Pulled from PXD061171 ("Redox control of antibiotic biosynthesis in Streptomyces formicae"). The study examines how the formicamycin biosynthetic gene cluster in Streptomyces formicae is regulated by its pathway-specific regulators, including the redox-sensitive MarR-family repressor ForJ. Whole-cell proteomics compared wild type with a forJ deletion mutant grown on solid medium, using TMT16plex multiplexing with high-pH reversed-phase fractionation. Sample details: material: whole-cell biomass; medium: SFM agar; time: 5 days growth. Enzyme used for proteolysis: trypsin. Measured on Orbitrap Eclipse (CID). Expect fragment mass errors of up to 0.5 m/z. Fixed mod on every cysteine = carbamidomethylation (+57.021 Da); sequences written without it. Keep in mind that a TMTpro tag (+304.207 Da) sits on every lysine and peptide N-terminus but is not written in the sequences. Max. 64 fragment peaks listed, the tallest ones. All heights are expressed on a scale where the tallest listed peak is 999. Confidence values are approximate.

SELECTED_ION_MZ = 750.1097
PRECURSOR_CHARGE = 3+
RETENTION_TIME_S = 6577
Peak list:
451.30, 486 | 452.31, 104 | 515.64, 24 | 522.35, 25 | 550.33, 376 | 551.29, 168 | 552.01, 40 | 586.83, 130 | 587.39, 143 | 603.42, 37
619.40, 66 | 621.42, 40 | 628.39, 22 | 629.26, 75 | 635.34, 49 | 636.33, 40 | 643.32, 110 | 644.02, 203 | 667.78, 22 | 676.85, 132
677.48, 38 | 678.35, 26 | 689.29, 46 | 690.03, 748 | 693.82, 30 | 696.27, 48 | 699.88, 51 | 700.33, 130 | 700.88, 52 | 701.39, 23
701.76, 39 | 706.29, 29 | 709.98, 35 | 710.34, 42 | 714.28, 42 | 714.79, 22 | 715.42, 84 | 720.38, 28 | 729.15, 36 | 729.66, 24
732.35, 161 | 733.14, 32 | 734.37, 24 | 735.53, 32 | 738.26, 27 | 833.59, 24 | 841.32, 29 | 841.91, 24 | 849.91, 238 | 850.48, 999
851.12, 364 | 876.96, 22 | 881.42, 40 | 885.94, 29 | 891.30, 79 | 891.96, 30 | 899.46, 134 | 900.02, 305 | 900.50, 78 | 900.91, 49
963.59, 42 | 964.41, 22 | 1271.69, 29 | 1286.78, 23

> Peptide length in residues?
16 amino acid residues.

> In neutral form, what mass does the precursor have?
Result 2247.307 Da; calc: (m/z − 1.00728) × 3.

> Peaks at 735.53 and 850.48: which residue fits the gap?
The match is aspartate (D): gap 114.95, residue mass 115.03.

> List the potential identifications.
GQLENALAALLDNAVK
Conf.: firm, 99%

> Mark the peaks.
{"451.30": "y1", "452.31": "y1 isotope", "550.33": "y2", "586.83": "b9^2", "621.42": "y3", "643.32": "b10^2", "700.33": "b11^2", "715.42": "b4-NH3", "732.35": "b4", "735.53": "y4", "849.91": "b14^2", "850.48": "y5", "899.46": "b15^2 or b6-H2O", "963.59": "y6", "964.41": "y6 isotope"}